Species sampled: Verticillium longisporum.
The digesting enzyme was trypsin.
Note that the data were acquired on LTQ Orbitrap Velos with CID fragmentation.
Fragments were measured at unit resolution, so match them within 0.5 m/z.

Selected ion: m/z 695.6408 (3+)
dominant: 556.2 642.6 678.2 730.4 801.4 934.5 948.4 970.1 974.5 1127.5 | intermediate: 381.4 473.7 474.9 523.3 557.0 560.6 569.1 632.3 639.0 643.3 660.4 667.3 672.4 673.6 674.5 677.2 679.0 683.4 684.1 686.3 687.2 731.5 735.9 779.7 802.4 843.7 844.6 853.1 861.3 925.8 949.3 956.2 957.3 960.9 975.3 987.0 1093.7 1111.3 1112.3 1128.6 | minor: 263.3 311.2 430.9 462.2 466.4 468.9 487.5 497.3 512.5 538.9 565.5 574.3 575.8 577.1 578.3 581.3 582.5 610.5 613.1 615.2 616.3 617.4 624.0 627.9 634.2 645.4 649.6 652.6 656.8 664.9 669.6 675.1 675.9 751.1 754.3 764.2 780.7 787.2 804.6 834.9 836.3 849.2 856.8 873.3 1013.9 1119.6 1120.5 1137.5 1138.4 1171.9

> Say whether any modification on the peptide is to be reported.
Yes, the peptide carries oxidation on M3 and oxidation on M10.

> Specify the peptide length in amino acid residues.
Peptide length = 17 residues.

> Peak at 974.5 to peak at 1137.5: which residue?
Here the gap is 163.0, a match for tyrosine (Y) with its residue mass of 163.1.

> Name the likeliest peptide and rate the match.
NQM(+15.99)WLDGIYM(+15.99)ADSFYAK (confidence 0.99)

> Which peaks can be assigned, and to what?
615.2: y_5, 730.4: y_6 +D, 801.4: y_7 +A, 948.4: y_8 +M(+15.99), 474.9: y_8 2+, 556.2: y_9 2+ +Y, 861.3: b_7, 974.5: b_8 +I, 1137.5: b_9 +Y, 642.6: b_10 2+ +M(+15.99), 678.2: b_11 2+ +A, 735.9: b_12 2+ +D, 853.1: b_14 2+ +SF, 934.5: b_15 2+ +Y, 970.1: b_16 2+ +A, 1119.6: b_9-H2O, 960.9: b_16-H2O 2+, 731.5: y_6 isotope, 802.4: y_7 isotope, 949.3: y_8 isotope, 975.3: b_8 isotope

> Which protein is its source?
Unsaturated rhamnogalacturonyl hydrolase YteR like protein (HYQ45_007231, A0A8I2ZMJ0), residues 176 to 192 (not unique: other genes encoding it, 7).